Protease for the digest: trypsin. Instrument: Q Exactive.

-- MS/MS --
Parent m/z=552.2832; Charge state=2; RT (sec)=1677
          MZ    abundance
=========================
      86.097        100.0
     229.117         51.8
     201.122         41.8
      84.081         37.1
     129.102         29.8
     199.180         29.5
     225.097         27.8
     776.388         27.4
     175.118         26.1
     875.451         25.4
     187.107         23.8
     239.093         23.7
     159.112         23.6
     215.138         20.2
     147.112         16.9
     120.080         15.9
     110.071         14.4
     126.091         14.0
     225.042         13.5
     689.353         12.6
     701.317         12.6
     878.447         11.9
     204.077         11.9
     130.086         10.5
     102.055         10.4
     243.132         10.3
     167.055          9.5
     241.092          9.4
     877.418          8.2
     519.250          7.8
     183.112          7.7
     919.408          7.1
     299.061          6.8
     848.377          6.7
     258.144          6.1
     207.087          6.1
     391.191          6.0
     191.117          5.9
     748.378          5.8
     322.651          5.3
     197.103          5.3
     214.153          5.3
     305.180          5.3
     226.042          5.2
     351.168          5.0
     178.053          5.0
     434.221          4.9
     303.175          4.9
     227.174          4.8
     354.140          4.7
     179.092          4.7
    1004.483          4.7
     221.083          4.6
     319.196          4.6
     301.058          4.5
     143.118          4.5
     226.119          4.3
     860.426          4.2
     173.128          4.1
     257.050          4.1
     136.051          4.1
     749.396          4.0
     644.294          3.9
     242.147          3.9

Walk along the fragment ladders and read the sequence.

Charge 2+ and m/z 552.2832 put the neutral mass of the precursor at 1102.552 Da.

Stepping through the y ions from the C-terminus, beginning from water plus a proton (19.018):
y1 175.118: +156.100 = R
y3 391.191: +216.073 = a gap that could be D + T, or E + S
y4 519.250: +128.059 = Q
y6 689.353: +170.103 = a gap that could be A + V, or G + L/I
y7 776.388: +87.035 = S
y8 875.451: +99.063 = V
y9 1004.483: +129.032 = E
From the last y ion to the intact peptide (MH+): 99.08 = V

So far the sequence reads VEVS{170.103}Q{216.073}R, with masses in place of the unread parts.

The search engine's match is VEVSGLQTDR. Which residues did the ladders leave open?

GL weighs 170.106, for the gap of 170.103.
TD weighs 216.075, for the gap of 216.073.
Its calculated mass is 1102.562 Da, and the precursor gives 1102.552.

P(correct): 90%
Marked peaks:
86.097,Imm-L/I
229.117,b2
201.122,a2
776.388,y7
175.118,y1
875.451,y8
689.353,y6
102.055,Imm-E
519.250,y4
258.144,int(SGL)
391.191,y3
1004.483,y9